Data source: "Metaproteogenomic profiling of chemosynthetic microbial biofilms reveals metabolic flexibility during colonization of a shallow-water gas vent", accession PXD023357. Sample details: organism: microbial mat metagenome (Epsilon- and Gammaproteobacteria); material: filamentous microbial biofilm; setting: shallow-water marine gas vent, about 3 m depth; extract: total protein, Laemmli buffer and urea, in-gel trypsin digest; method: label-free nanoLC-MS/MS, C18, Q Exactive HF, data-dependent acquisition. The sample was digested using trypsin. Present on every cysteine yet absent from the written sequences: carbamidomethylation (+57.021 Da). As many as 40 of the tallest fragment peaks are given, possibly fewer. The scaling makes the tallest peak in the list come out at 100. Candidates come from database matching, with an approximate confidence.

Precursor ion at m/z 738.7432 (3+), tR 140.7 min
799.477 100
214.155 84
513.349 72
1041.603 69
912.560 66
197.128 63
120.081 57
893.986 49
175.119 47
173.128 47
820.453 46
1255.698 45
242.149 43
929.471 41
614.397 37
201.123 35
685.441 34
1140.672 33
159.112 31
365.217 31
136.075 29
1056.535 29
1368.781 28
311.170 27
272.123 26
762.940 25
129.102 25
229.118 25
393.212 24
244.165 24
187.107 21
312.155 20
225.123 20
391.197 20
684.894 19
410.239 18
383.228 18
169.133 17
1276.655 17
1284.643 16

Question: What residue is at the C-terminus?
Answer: Arginine, symbol R.

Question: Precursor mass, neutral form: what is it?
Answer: With 1.00728 as the proton mass, (m/z − 1.00728) × 3 = 2213.208 Da.

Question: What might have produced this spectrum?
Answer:
1. QLSVFN[Deamidated]GVLDVEINATPIKR | 99%

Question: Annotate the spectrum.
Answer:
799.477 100 y7
214.155 84 a2
513.349 72 y4
1041.603 69 y9
912.560 66 y8
197.128 63 ?
120.081 57 F immonium
893.986 49 y16^2+
175.119 47 y1
173.128 47 int(LS-28)
820.453 46 y15^2+
1255.698 45 y11
242.149 43 b2
929.471 41 ?
614.397 37 y5
201.123 35 int(LS)
685.441 34 ?
1140.672 33 y10
159.112 31 int(SV-28)
365.217 31 ?
136.075 29 ?
1056.535 29 b10-18
1368.781 28 y12
311.170 27 b3-18
272.123 26 int(N[Deamidated]GV)
762.940 25 y14^2+
129.102 25 ?
229.118 25 int(LD)
393.212 24 ?
244.165 24 ?
187.107 21 int(SV)
312.155 20 b3-17
225.123 20 b2-17
391.197 20 ?
684.894 19 y12^2+
410.239 18 b4-18
383.228 18 int(ATPI)
169.133 17 ?
1276.655 17 ?
1284.643 16 b12-18

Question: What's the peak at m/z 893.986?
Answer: The peak at m/z 893.986 is y16^2+: the last 16 residues (FNGVLDVEINATPIKR), charge 2+.

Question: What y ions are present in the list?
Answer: y1, y4, y5, y7, y8, y9, y10, y11, y12, y14, y15 and y16.